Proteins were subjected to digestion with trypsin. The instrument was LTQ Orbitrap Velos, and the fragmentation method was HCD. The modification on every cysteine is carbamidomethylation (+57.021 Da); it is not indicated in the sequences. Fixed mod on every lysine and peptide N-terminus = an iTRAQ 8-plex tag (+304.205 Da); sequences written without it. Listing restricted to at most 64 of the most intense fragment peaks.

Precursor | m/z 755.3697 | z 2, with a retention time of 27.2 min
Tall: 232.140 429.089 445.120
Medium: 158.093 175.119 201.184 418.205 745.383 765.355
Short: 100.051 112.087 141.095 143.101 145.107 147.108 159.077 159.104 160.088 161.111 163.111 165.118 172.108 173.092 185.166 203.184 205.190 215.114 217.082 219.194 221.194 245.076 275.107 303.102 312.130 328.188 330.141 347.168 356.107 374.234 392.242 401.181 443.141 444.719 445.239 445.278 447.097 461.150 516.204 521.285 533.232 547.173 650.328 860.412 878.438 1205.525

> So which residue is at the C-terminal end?
Arginine (R)

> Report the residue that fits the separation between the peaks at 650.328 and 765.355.
The peaks are 115.027 apart, matching aspartate (D) with residue mass 115.027.

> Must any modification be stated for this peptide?
No, none to report.

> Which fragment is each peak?
* 175.119 = y1 +R
* 232.140 = y2 +G
* 347.168 = y3 +D
* 418.205 = y4 +A
* 533.232 = y5 +D
* 745.383 = y7 +LV
* 860.412 = y8 +D
* 392.242 = b1 +S
* 521.285 = b2 +E
* 650.328 = b3 +E
* 765.355 = b4 +D
* 878.438 = b5 +L
* 158.093 = y1-NH3
* 215.114 = y2-NH3
* 330.141 = y3-NH3
* 401.181 = y4-NH3
* 516.204 = y5-NH3
* 328.188 = int. DLV
* 112.087 = Imm-R-NH3

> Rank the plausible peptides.
SEEDLVDADGR (prob. 99%)